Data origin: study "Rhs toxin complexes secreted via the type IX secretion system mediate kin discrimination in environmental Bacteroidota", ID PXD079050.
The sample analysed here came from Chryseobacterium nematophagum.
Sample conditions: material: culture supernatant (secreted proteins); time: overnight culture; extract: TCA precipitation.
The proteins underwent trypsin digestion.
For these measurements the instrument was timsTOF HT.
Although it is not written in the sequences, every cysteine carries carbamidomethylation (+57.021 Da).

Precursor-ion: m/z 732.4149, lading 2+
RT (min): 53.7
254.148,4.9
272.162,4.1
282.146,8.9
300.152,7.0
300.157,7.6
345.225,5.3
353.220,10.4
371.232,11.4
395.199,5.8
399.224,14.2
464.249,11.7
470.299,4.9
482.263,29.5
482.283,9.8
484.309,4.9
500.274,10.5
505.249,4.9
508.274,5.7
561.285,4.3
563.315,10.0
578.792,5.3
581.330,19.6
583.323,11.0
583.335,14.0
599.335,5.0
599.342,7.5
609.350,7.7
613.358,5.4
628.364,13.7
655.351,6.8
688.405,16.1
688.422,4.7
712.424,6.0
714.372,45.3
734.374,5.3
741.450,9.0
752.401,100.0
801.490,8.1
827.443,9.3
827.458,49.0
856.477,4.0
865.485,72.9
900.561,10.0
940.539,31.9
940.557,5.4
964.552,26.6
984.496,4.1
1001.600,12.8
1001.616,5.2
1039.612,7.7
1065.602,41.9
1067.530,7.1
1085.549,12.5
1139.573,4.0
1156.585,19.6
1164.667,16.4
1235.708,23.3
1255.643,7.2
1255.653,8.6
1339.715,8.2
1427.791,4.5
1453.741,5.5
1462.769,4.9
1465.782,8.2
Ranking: {"EVAVTVIPFIM(ox)TK": "99%"}
Mods: oxidation on M11
Elemental formula: C68H114N14O19S
Monoisotopic mass: 1462.8105 Da
Mass error: +3.2 ppm
Backbone bonds with an ion: 9 of 12
Precursor neutral mass: 1462.815 Da
Fragment annotation: {"272.162": "a3", "282.146": "b3-H2O", "300.157": "b3", "371.232": "a4", "395.199": "y3", "399.224": "b4", "482.263": "b5-H2O", "500.274": "b5", "505.249": "int. PFIM(ox)", "508.274": "y4", "581.330": "b6-H2O", "599.342": "b6", "609.350": "y11-H2O^2+", "655.351": "y5", "688.405": "y6-CH4SO", "712.424": "b7", "752.401": "y6", "801.490": "y7-CH4SO", "865.485": "y7", "900.561": "y8-CH4SO", "964.552": "y8", "1001.600": "y9-CH4SO", "1065.602": "y9", "1164.667": "y10", "1235.708": "y11"}